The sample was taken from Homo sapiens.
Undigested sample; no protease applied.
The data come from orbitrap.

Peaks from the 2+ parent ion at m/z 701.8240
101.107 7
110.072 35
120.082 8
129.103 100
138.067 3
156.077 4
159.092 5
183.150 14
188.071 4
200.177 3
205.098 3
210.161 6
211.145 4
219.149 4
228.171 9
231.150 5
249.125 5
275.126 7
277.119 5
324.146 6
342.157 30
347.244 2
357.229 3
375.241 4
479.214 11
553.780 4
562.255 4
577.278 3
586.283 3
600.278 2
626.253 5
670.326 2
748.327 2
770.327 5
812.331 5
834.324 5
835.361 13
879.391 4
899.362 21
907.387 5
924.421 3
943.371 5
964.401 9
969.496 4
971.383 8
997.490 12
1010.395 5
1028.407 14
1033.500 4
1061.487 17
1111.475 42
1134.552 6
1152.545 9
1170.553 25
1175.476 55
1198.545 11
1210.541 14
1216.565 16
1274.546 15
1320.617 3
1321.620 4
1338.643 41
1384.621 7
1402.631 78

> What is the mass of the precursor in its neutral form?
1401.633 Da; that is (m/z − 1.00728) times 2.

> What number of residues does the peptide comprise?
Length: 10 residues.

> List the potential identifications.
- KVFESWM(+15.99)HHW: 99%

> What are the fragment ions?
101.107 [a1], 110.072 [H immonium], 120.082 [F immonium], 159.092 [W immonium], 200.177 [a2], 205.098 [y1], 210.161 [b2-18], 211.145 [b2-17], 228.171 [b2], 324.146 [y2-18], 342.157 [y2], 347.244 [a3], 357.229 [b3-18], 375.241 [b3], 479.214 [y3], 562.255 [y4-64], 626.253 [y4], 812.331 [y5], 835.361 [y6-64], 899.362 [y6], 924.421 [b7], 997.490 [b8-64], 1010.395 [y7-18], 1028.407 [y7], 1033.500 [a8], 1061.487 [b8], 1111.475 [y8-64], 1134.552 [b9-64], 1170.553 [a9], 1175.476 [y8], 1198.545 [b9], 1210.541 [y9-64], 1274.546 [y9], 1402.631 [precursor]

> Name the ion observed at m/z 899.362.
m/z 899.362 is assigned as y6, that is, the last 6 residues (SWMHHW), charge 1+.

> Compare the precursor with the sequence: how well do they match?
The theoretical m/z is 701.8217, which gives an error of +3.3 ppm.

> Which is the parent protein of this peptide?
HLA class II histocompatibility antigen gamma chain (CD74, P04233), residues 179 to 188.